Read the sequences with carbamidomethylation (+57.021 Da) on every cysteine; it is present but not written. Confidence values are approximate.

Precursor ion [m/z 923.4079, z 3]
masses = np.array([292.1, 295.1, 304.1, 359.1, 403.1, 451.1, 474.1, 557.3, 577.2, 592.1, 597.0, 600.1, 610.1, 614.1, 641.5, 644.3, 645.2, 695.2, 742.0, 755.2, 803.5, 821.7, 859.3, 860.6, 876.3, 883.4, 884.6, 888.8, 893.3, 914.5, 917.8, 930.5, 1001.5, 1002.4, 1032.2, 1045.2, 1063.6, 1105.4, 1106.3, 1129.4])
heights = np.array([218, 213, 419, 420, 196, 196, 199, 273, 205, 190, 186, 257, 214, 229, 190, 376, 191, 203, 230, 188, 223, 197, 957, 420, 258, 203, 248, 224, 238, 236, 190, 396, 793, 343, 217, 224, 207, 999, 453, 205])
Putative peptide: SSAASSCESNNSNAGAGSGAAAGSASVVSPR
Certainty: 60%
Not ruled out: other, 40%
Precursor neutral mass: 2767.202 Da
Peak assignments:
- 359.1: y3
- 557.3: y5
- 644.3: y6
- 645.2: y6 iso1
- 859.3: y9
- 884.6: b20++
- 930.5: y10
- 1001.5: y11
- 1002.4: y11 iso1
- 1129.4: y13

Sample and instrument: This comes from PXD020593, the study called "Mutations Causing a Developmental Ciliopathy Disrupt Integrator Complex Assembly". The study's record names Drosophila melanogaster and Homo sapiens. The proteins had been digested by trypsin. Instrument used: Orbitrap Fusion. Fragment m/z values are accurate only to about 0.5.